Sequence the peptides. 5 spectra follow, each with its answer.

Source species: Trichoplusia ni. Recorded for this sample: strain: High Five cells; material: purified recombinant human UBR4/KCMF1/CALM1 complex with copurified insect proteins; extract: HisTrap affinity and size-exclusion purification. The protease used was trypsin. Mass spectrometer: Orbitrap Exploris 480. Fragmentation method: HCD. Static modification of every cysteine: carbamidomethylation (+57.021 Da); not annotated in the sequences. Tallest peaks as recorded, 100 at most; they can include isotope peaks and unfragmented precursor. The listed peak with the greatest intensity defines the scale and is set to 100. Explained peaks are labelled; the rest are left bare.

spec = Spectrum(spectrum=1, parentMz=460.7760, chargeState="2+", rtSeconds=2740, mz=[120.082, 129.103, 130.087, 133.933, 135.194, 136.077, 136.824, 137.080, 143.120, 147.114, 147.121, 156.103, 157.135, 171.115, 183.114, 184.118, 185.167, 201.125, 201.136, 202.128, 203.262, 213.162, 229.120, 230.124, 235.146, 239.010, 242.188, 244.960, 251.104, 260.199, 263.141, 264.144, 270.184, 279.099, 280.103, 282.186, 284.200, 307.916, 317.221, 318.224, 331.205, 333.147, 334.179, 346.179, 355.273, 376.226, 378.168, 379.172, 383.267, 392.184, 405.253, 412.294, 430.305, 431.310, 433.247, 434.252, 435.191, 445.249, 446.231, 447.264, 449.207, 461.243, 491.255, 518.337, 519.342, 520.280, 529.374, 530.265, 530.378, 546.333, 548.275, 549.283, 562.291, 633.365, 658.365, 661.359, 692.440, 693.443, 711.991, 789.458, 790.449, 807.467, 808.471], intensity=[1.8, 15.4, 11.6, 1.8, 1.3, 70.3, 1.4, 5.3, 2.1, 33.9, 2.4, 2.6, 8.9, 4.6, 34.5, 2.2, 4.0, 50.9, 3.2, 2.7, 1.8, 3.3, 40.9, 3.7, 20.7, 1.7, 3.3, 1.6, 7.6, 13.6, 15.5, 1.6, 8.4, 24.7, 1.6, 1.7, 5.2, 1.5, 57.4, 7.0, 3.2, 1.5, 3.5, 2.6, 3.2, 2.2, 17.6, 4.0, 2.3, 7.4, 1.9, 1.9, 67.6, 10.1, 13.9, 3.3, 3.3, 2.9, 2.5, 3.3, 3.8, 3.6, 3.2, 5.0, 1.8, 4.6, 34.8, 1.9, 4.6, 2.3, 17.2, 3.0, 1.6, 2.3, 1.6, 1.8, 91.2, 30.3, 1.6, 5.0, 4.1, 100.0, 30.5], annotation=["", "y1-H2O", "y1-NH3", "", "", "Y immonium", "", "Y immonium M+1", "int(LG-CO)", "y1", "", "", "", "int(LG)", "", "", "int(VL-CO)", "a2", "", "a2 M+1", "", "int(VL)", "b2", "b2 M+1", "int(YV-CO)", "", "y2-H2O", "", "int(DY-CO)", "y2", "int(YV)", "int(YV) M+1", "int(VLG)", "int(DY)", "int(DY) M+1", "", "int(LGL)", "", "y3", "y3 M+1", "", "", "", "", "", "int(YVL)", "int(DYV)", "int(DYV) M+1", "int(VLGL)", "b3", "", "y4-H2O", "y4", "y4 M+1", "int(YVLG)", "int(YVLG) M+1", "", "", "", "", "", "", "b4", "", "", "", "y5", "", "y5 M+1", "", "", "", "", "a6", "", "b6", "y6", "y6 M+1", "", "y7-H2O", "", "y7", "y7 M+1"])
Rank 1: LDYVLGLK
Certainty: confident, 99%
Intensity explained: 85%
Protein: Small ribosomal subunit protein uS4 (LOC113502023, A0A7E5WFJ6)
Protein's organism: Trichoplusia ni

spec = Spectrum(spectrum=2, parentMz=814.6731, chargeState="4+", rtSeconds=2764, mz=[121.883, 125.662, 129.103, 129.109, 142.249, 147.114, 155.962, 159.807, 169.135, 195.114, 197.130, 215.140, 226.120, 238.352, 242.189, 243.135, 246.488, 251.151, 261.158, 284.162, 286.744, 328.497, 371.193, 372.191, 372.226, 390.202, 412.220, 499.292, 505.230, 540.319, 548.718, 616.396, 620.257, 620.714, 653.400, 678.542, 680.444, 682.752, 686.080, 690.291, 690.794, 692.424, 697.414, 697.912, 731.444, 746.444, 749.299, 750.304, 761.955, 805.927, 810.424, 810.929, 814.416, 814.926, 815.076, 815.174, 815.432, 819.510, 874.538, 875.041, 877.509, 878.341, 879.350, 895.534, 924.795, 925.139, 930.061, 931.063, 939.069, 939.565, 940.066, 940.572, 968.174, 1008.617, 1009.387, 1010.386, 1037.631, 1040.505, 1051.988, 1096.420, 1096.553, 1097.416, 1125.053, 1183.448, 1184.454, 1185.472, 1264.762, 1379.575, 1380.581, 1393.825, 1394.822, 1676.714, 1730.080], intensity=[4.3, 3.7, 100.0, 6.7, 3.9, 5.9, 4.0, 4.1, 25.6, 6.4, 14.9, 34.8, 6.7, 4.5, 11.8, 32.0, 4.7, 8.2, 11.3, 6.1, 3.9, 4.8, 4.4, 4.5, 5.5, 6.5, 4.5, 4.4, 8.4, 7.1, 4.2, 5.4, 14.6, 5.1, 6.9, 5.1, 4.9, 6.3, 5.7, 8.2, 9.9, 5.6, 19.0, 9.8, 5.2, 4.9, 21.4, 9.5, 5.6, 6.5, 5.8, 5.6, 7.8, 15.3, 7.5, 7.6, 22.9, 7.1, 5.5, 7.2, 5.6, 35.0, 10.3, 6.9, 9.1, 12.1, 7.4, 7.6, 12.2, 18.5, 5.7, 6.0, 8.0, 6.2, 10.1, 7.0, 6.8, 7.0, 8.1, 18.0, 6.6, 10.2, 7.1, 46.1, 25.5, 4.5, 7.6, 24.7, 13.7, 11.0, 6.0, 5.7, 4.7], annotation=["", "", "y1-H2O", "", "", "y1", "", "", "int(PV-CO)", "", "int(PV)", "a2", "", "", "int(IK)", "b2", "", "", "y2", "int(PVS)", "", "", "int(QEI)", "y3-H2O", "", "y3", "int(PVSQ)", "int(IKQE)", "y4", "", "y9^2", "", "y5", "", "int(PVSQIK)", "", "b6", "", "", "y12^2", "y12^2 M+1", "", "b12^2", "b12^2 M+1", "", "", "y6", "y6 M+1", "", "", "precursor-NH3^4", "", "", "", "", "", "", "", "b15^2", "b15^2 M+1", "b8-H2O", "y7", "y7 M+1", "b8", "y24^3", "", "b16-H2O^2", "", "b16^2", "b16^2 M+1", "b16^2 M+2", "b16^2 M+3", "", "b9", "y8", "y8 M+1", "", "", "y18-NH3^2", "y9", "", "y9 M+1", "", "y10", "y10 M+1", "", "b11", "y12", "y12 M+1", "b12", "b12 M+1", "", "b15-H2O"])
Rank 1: EIIKPVSQIKQEIKLEPVSSMEEDDENK
Certainty: confident, 99%
Intensity explained: 72%
Protein: Kinesin-like protein KIF20B isoform X1 (LOC113499871, A0A7E5W7P1)
Protein's organism: Trichoplusia ni

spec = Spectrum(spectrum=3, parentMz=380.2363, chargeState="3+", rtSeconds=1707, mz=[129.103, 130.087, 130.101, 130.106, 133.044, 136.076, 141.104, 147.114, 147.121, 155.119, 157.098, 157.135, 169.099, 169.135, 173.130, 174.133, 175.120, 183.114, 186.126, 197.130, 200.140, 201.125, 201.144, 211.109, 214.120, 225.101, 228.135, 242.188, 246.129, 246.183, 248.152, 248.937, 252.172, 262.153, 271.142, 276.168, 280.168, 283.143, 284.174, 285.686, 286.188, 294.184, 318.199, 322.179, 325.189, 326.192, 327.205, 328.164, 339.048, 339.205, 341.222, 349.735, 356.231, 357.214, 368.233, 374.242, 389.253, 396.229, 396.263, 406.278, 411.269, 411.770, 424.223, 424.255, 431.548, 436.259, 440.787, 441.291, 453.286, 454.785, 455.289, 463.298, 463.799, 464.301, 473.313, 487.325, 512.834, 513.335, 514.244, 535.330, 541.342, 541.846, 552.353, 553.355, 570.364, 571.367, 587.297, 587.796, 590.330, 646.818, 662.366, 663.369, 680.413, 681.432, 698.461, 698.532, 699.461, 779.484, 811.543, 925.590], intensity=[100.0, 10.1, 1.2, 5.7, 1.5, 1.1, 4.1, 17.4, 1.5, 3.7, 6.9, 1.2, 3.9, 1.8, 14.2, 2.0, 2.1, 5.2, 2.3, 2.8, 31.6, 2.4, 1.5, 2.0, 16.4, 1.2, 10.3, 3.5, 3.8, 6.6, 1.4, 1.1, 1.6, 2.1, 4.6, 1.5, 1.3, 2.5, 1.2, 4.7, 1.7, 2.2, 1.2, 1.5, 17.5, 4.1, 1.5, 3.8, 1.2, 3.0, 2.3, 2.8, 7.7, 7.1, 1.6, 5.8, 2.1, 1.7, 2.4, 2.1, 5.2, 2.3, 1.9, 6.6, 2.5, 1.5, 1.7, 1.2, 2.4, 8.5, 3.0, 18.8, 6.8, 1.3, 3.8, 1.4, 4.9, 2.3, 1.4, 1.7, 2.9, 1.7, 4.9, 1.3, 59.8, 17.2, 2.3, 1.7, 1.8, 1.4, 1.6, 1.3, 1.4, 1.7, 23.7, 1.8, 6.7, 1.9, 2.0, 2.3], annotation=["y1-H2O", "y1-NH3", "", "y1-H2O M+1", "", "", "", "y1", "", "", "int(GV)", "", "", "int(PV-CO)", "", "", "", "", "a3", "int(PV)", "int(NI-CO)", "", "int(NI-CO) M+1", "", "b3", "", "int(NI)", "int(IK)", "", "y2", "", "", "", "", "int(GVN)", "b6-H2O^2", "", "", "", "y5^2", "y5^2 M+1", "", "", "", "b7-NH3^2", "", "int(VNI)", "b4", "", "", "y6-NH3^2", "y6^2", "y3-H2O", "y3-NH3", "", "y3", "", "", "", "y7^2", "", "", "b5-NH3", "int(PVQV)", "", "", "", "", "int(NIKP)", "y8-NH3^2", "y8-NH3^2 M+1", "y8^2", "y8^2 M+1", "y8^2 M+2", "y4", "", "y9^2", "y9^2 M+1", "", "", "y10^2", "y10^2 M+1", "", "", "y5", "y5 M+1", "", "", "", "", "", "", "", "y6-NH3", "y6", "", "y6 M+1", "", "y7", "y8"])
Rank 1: GGVNIKPVQVK
Certainty: confident, 99%
Intensity explained: 79%
Protein: DNA topoisomerase 2 (LOC113498195, A0A7E5W079)
Protein's organism: Trichoplusia ni

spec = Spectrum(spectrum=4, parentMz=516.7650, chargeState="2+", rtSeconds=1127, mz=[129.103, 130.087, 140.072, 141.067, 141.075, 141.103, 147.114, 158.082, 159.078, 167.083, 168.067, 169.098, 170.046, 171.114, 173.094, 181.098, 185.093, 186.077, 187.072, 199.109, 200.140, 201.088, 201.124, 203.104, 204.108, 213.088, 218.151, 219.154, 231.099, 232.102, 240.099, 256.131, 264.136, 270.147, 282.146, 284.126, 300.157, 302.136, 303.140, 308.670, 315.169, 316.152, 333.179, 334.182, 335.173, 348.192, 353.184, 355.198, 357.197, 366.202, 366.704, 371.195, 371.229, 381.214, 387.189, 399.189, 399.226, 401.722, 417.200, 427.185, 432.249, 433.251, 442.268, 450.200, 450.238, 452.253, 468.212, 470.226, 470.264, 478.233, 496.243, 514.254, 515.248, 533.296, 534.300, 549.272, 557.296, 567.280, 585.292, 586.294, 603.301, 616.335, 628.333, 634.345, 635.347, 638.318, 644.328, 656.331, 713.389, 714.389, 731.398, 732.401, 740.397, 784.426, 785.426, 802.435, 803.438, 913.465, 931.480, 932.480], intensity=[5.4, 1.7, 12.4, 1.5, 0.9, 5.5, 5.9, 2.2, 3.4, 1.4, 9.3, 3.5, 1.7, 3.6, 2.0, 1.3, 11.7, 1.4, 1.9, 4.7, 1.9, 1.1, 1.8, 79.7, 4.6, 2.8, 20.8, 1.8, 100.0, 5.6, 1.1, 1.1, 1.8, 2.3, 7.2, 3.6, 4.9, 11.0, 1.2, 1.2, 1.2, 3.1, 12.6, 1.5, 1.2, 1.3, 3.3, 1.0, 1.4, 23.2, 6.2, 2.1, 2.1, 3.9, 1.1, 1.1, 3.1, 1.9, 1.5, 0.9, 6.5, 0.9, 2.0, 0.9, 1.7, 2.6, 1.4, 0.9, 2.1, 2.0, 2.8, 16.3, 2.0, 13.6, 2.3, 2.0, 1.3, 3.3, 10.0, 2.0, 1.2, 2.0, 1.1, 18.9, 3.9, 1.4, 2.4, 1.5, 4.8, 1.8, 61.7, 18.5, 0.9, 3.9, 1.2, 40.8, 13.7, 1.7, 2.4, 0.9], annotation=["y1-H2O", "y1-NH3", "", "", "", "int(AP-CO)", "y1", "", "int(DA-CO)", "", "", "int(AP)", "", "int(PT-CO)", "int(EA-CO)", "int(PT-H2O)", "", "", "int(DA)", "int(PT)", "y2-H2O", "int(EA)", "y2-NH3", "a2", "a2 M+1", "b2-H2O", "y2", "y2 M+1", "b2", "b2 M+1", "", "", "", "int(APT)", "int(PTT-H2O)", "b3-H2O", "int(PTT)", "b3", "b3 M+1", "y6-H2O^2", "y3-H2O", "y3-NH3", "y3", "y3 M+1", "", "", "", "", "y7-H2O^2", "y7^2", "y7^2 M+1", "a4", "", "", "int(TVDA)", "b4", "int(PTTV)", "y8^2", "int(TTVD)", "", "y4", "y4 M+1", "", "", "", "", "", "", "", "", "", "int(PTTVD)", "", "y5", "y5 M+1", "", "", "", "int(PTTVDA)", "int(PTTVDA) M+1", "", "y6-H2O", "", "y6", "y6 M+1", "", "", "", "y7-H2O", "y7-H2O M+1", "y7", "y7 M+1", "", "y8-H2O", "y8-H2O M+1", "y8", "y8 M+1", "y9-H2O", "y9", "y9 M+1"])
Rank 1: TEAPTTVDAK
Certainty: confident, 99%
Intensity explained: 86%
Protein: SWI/SNF complex subunit SMARCC2 (LOC113499562, A0A7E5W5W6)
Protein's organism: Trichoplusia ni

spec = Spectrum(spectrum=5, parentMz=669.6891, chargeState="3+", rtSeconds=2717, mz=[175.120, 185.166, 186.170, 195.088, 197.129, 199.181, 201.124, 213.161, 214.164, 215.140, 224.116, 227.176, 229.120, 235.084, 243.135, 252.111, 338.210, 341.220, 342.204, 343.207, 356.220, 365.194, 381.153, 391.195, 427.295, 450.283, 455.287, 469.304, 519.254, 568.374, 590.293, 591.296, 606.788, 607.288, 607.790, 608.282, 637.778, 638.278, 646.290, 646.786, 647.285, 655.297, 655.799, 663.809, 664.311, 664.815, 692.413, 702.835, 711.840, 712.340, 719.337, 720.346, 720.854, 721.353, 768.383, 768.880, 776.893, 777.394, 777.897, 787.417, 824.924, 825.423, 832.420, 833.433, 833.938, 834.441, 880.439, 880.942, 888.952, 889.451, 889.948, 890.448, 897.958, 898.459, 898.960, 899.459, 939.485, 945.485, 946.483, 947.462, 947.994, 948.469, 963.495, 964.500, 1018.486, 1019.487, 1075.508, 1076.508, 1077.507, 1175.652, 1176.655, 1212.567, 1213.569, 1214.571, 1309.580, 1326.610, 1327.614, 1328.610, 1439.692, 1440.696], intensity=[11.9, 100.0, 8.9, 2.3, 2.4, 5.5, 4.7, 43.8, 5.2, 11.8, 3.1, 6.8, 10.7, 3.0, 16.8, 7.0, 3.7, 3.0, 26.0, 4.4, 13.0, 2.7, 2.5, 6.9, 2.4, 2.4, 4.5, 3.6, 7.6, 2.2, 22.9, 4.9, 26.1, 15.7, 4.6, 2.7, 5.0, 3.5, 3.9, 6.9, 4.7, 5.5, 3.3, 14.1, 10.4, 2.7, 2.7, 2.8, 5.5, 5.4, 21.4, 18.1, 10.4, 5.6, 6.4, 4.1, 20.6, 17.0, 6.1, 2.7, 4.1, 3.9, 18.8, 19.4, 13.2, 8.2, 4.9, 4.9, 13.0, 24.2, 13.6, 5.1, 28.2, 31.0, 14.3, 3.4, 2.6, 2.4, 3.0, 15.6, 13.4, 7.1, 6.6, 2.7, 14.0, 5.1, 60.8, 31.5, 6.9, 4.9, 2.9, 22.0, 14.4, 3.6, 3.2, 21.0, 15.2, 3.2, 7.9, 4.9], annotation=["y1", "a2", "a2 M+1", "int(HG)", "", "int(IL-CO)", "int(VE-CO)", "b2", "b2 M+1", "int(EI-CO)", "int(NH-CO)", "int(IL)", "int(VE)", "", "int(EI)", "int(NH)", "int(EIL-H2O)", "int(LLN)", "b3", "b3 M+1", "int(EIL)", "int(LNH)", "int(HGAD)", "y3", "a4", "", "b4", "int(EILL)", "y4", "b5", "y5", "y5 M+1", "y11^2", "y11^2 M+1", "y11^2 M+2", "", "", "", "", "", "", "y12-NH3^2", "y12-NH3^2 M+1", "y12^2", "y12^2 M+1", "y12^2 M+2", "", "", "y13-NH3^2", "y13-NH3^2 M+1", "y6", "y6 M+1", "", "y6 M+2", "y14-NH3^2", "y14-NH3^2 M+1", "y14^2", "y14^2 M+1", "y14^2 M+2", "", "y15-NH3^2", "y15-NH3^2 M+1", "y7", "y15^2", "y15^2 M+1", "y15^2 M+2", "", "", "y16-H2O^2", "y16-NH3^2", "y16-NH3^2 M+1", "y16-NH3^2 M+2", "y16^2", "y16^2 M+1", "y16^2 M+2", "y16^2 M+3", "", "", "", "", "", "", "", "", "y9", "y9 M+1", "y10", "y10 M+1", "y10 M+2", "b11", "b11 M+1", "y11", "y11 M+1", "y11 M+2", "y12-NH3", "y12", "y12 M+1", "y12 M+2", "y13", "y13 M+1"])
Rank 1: IVEILLNHGADIEAQSER
Certainty: confident, 99%
Intensity explained: 89%
Protein: Ankyrin repeat domain-containing protein 17 isoform X1 (LOC113496677, A0A7E5VUF2)
Protein's organism: Trichoplusia ni